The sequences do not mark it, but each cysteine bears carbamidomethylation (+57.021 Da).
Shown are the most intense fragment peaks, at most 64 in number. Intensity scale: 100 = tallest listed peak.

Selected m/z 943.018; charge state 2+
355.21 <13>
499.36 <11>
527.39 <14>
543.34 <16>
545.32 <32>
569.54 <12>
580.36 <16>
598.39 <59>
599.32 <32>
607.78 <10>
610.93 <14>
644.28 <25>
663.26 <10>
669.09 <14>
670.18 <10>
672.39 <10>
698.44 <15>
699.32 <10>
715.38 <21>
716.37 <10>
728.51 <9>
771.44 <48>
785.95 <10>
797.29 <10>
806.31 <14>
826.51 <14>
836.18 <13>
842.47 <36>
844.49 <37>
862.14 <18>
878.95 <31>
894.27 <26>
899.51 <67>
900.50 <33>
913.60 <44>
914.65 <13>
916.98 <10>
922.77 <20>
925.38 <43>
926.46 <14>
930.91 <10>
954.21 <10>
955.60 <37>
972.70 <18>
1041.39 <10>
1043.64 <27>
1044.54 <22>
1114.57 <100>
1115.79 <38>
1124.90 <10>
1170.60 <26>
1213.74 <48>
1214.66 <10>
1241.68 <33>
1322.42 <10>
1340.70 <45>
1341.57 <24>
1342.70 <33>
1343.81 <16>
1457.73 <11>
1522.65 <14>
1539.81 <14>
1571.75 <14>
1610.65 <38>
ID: AKDLDEVAAQEAVKAAQK [very strong, 98%]
Modifications: none; Elemental formula: C80H137N23O29; Calculated monoisotopic mass: 1883.9953 Da; Backbone bonds with an ion: 12 of 17; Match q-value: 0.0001; Precursor neutral mass: 1884.021 Da; Order not shown by the fragments: A1-D3, K14-A15, A16-K18
Labelled peaks: 545.32 y5, 715.38 y7 +AV, 844.49 y8 +E, 972.70 y9 +Q, 1043.64 y10 +A, 1114.57 y11 +A, 1213.74 y12 +V, 1342.70 y13 +E, 1457.73 y14 +D, 785.95 y15++ +L, 543.34 b5, 672.39 b6 +E, 771.44 b7 +V, 842.47 b8 +A, 913.60 b9 +A, 1170.60 b11 +QE, 1241.68 b12 +A, 1340.70 b13 +V, 1539.81 b15 +KA, 527.39 y5-H2O, 698.44 y7-NH3, 826.51 y8-H2O, 955.60 y9-NH3, 644.28 a6 or y6, 716.37 y7 13C, 914.65 b9 13C, 1044.54 y10 13C, 1214.66 y12 13C, 1341.57 b13 13C, 1343.81 y13 13C

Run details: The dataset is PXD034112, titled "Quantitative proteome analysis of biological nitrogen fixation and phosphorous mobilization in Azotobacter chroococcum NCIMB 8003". The sample: organism: Azotobacter chroococcum; strain: NCIMB 8003; material: cells. enzyme=trypsin. The fragmentation method was CID, and the measurements were made on Orbitrap Fusion. Expect fragment mass errors of up to 0.5 m/z.